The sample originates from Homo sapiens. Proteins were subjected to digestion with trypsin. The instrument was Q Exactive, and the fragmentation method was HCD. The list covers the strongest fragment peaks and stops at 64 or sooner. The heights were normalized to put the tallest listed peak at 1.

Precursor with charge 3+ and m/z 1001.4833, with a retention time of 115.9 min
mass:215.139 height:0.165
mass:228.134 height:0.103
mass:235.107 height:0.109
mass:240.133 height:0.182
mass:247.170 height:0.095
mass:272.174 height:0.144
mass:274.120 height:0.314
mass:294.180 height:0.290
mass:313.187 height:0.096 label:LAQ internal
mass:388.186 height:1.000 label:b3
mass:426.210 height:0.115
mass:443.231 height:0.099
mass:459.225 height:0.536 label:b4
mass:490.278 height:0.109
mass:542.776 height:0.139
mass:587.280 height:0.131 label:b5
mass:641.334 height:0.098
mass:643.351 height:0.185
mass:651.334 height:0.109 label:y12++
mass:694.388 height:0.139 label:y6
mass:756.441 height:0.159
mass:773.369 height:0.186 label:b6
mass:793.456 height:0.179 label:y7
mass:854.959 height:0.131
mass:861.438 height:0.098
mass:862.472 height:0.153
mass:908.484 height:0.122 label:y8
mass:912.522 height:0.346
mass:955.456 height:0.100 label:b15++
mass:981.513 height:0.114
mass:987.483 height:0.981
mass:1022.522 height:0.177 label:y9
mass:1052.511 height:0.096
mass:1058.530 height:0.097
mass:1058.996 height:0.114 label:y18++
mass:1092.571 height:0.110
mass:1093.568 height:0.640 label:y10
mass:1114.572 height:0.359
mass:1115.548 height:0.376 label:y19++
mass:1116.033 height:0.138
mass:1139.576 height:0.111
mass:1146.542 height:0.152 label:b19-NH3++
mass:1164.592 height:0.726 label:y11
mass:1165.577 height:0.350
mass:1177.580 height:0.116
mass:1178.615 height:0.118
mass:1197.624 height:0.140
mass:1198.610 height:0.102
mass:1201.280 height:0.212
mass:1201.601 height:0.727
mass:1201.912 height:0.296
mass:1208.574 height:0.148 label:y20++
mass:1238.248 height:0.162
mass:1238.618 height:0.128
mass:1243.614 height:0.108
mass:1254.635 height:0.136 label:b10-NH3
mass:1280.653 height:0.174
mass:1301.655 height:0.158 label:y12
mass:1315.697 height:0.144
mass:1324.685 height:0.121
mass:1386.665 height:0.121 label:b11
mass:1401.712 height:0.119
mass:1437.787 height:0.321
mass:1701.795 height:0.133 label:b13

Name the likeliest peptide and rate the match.
1) [Gln->pyro-Glu]-QYLAQWLEKQDWEHAANDVSFATIR, probability 0.99

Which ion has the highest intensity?
The identity of the m/z 388.186 peak is b3: the first 3 residues (QYL), charge 1+.

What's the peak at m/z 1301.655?
That's y12 at m/z 1301.655, in other words the last 12 residues (HAANDVSFATIR), charge 1+.

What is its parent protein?
Signal transducer and activator of transcription 1-alpha/beta (STAT1, P42224), residues 32 to 56.